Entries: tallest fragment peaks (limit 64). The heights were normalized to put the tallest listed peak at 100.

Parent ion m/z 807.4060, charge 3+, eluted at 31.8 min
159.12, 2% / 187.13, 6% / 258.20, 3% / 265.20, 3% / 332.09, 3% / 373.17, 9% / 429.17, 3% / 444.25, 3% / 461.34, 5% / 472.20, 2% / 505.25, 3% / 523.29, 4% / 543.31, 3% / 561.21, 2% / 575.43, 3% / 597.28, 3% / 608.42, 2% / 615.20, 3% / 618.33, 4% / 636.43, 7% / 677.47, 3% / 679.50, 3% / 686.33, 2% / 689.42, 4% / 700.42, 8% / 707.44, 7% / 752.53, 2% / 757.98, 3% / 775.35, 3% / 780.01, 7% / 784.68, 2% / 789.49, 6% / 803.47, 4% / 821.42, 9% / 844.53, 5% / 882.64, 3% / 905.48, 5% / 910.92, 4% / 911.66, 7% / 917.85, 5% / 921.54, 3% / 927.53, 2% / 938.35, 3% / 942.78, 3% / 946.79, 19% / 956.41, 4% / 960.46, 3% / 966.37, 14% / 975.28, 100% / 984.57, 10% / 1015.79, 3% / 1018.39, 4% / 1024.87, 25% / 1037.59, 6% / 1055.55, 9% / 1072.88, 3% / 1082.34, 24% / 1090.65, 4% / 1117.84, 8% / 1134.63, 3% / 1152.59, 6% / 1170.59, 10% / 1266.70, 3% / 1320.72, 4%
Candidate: DAADVGGFETGATVLERREEIGK [high, 99%]
Precursor error: -0.7 ppm
Cleavages seen: 7 of 22
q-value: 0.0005
Neutral mass: 2419.196 Da
Stretches of unproven order: D1-A2, G7-E9, T10-R18, E19-K23
Ions assigned: 975.28 is y18²⁺, 1024.87 is y19²⁺, 1082.34 is y20²⁺, 946.79 is y17²⁺, 966.37 is y18-H2O²⁺ or y18-NH3²⁺, 373.17 is b4, 1117.84 is y21²⁺, 780.01 is y14²⁺, 575.43 is y5, 258.20 is b3, 472.20 is b5

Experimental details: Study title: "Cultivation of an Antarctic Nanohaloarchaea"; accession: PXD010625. The sample: run type: fraction series; organism: Candidatus Nanohaloarchaeum antarcticus with Halorubrum lacusprofundi (enrichment co-culture); material: cells (whole cell protein extract); extract: SDS-PAGE gel slice, in-gel trypsin digest; fraction: gel slice 175-315 kDa. Digestion protease: trypsin. For these measurements the instrument was Orbitrap Fusion Lumos. Fragment m/z values are accurate only to about 0.5.